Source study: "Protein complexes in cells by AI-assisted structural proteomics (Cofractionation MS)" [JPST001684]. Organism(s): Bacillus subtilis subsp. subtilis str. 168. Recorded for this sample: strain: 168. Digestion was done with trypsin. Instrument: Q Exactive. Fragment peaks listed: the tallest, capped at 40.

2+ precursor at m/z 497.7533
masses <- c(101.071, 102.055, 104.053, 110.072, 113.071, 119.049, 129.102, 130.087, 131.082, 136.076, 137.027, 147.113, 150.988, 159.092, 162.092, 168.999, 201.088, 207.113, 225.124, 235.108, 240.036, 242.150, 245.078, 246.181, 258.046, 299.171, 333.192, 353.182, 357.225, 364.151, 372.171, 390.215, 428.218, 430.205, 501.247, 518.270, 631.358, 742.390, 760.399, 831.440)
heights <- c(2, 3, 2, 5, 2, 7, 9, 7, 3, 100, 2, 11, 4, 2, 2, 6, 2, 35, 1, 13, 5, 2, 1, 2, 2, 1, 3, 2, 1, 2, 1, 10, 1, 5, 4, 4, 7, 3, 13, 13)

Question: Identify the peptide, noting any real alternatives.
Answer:
* YAELQGWK	near certain, 99%

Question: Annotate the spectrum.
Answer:
| m/z | ion |
|---|---|
| 101.071 | Q immonium |
| 102.055 | E immonium |
| 129.102 | y1-H2O |
| 130.087 | y1-NH3 |
| 136.076 | Y immonium |
| 147.113 | y1 |
| 159.092 | W immonium |
| 201.088 | int AE |
| 207.113 | a2 |
| 235.108 | b2 |
| 242.150 | int LQ |
| 299.171 | int LQG |
| 333.192 | y2 |
| 364.151 | b3 |
| 390.215 | y3 |
| 501.247 | y4-NH3 |
| 518.270 | y4 |
| 631.358 | y5 |
| 742.390 | y6-H2O |
| 760.399 | y6 |
| 831.440 | y7 |

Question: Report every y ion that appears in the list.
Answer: y1, y2, y3, y4, y5, y6 and y7.

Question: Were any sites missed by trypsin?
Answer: No missed cleavages.

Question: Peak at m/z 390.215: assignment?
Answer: m/z 390.215 = y3; the last 3 residues (GWK), charge 1+.

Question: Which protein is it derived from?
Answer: Peptide chain release factor 1 (prfA, P45872), residues 137 to 144.